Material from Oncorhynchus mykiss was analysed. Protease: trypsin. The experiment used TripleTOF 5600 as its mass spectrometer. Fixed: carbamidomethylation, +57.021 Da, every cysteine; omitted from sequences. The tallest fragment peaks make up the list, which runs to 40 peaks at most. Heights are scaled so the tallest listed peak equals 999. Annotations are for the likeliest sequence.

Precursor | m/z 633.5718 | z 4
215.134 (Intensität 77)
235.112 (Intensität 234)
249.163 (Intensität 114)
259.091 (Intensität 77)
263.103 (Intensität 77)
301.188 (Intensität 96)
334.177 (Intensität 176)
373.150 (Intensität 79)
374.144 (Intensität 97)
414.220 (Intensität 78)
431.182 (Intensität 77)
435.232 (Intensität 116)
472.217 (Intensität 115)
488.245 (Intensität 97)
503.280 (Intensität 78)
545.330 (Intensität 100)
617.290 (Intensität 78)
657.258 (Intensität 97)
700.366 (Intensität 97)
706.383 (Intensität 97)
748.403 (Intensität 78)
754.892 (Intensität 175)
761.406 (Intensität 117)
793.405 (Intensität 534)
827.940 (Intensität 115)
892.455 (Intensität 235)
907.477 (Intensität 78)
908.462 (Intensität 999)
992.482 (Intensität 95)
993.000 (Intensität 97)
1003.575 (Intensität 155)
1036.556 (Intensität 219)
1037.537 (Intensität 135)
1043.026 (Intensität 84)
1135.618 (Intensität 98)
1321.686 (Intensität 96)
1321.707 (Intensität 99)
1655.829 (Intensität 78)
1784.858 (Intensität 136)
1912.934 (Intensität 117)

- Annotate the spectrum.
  [(259.091, "internal EE"), (263.103, "internal FD"), (301.188, "y3"), (334.177, "b3"), (373.150, "internal DAW"), (431.182, "internal TAEE"), (472.217, "internal DAWV"), (793.405, "y7-H2O"), (827.940, "y14++"), (892.455, "y15++"), (908.462, "y8"), (992.482, "y17++"), (1036.556, "y9"), (1043.026, "y18++"), (1135.618, "y10"), (1321.707, "y11"), (1912.934, "y16")]

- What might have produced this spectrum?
  LGYLTAEEFDAWVKPHEMLGPK - 0.99

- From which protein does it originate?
  Fumarate hydratase, mitochondrial (A0A8L0DTS5), residues 582 to 603 (other genes whose proteins hold it: 11).

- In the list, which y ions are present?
  y3, y8, y9, y10, y11, y14, y15, y16, y17 and y18.

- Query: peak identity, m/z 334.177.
  Ion b3 is the peak at m/z 334.177: the first 3 residues (LGY), charge 1+.

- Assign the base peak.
  Ion y8 is the peak at m/z 908.462: the last 8 residues (PHEMLGPK), charge 1+.